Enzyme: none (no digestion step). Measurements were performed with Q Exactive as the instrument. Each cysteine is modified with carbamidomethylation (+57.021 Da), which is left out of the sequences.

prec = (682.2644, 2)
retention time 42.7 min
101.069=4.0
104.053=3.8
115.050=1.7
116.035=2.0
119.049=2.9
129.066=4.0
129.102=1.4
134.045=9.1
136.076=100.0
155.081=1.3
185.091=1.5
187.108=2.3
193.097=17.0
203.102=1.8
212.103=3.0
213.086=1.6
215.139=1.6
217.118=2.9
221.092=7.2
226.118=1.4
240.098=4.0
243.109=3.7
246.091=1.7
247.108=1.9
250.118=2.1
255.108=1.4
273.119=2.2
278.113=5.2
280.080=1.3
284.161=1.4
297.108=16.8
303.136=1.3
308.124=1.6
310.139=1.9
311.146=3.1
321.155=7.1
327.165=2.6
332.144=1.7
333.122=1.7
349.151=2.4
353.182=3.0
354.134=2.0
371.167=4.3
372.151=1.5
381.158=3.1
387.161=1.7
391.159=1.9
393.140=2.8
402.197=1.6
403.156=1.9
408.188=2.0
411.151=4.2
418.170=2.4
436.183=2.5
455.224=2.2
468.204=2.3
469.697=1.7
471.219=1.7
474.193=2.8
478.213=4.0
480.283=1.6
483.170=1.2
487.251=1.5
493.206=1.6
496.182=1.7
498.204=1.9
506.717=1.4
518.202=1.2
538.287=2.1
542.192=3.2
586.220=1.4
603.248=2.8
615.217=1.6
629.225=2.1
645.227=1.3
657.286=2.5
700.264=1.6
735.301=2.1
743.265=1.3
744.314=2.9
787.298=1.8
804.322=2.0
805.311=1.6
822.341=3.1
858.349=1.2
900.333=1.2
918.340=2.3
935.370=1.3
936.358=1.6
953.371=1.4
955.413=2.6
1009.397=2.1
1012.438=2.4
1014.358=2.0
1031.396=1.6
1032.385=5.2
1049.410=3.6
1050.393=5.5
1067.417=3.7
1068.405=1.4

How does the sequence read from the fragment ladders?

The precursor has m/z 682.2644 and charge 2+, which gives a neutral mass of 1362.514 Da.

y ions: C-terminus first, starting mass water plus a proton (19.018):
y1 134.045: +115.027 = D
y2 297.108: +163.063 = Y
y3 354.134: +57.026 = G
y4 411.151: +57.017 = G
y5 542.192: +131.041 = M
y6 629.225: +87.033 = S
y7 743.265: +114.040 = N
Between the last y ion and the whole peptide (MH+): 620.26 = unidentified residues

b series (read from the N-terminus; start 1.007, a proton):
b? 129.066: +128.059 = a gap that fits Q, or A + G (order open)
b? 349.151: +220.085 = a gap that fits G + Y (order open)
b? 436.183: +87.032 = S
b? 493.206: +57.023 = G
b? 735.301: +242.095 = a gap that fits N + Q (order open)
b? 822.341: +87.040 = S
b? 953.371: +131.030 = M
b? 1067.417: +114.046 = possibly N, or G + G
Gap between the last b ion and the whole peptide (MH+, less water): 278.09 = a gap that fits D + Y, or F + M, or M + M(+15.99) (order open)

From b 493.206, y 743.265 and the neutral mass: 128.06 = Q

From these steps alone: [128.059 Da][220.085 Da]SGQNSMGGYD.

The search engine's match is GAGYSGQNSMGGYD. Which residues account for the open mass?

The gap of 128.059 is GA, calculated 128.059.
The gap of 220.085 is GY, calculated 220.085.
Total: 1362.515 Da calculated, 1362.514 Da from the precursor.

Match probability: 0.99
Ions assigned:
101.07	a(2)
104.05	imm. M
115.05	internal GG
116.04	y(1)-H2O
129.07	b(2)
134.05	y(1)
136.08	imm. Y
193.10	internal GY-CO
221.09	internal GY
243.11	internal QN
246.09	internal MGG
255.11	internal SGQ-H2O
273.12	internal SGQ
278.11	internal GGY
297.11	y(2)
308.12	internal GYS
321.16	a(4)
333.12	internal NSM
349.15	b(4)
354.13	y(3)
387.16	internal SGQN
393.14	y(4)-H2O
408.19	a(5)
411.15	y(4)
418.17	b(5)-H2O
436.18	b(5)
493.21	b(6)
542.19	y(5)
603.25	b(7)-H2O
629.23	y(6)
735.30	b(8)
743.27	y(7)
804.32	b(9)-H2O
805.31	b(9)-NH3
822.34	b(9)
935.37	b(10)-H2O
936.36	b(10)-NH3
953.37	b(10)
1049.41	b(12)-H2O
1050.39	b(12)-NH3
1067.42	b(12)